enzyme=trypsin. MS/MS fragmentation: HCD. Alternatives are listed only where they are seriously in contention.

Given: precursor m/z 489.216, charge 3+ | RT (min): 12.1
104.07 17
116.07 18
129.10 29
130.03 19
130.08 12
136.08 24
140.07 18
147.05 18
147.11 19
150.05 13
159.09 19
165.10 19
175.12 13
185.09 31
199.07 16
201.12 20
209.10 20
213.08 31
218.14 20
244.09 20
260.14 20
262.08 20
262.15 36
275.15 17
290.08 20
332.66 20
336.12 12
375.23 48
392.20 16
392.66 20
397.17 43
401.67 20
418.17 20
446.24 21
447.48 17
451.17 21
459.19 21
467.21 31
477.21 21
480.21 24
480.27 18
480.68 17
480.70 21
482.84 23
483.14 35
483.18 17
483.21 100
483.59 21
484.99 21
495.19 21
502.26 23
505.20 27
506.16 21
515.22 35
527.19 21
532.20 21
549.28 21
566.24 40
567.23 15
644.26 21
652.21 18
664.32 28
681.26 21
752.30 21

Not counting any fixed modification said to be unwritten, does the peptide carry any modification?
Yes. To be listed: propionamide on C9.

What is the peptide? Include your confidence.
TFHEASEDC(pam)ISR
Estimated confidence: 0.90

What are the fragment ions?
* 175.12 = y1
* 262.15 = y2
* 275.15 = y4(2+)
* 332.66 = y5(2+)
* 375.23 = y3
* 392.66 = b7-H2O(2+)
* 397.17 = y6(2+)
* 401.67 = b7(2+)
* 459.19 = b8(2+)
* 467.21 = y8-H2O(2+)
* 483.21 = prec-H2O(3+)
* 506.16 = int. SEDC(pam)
* 515.22 = b4
* 532.20 = int. EDC(pam)I
* 549.28 = y4
* 664.32 = y5

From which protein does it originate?
Tetranectin (CLEC3B, P05452), residues 90 to 101.

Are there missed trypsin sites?
There are none.